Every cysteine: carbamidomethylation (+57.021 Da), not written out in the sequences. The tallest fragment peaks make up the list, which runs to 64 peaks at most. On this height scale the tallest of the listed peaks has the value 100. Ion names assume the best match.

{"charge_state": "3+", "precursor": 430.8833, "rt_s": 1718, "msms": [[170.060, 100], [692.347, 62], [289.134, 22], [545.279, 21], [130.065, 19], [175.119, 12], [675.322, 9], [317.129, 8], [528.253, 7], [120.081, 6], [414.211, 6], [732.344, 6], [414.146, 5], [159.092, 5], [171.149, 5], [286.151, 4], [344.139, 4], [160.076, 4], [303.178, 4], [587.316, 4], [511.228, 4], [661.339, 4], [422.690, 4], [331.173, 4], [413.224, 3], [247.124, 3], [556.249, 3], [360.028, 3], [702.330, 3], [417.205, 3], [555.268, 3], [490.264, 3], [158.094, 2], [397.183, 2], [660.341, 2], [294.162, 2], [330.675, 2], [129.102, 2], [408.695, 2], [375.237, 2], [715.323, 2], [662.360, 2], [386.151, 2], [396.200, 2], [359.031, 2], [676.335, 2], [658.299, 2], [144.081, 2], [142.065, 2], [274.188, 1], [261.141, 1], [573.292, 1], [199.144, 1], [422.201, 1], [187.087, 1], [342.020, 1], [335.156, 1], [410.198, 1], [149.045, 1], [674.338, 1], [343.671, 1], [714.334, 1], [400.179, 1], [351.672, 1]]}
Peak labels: 175.119 -> y1; 587.316 -> y5; 490.264 -> y4; 158.094 -> y1-NH3; 294.162 -> y5++; 375.237 -> y3; 573.292 -> b5
Assignment: LSKDEMPDVTR (confidence 90%)
PTMs: none; Theoretical neutral mass: 1289.6286 Da; Mass error: -0.4 ppm; Backbone bonds with an ion: 5 of 10; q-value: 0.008; Source protein: LRRCT domain-containing protein (A0A8P4KES8); Protein positions: 428-438; Protein's organism: Dicentrarchus labrax; Neutral mass: 1289.628 Da; Stretches of unproven order: L1-E5, V9-T10

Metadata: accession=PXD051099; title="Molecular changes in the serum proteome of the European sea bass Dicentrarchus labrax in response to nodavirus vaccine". The sample was taken from Dicentrarchus labrax. Conditions of this sample: material: blood serum. Protease for the digest: trypsin. Mass spectrometer used: Orbitrap Exploris 480.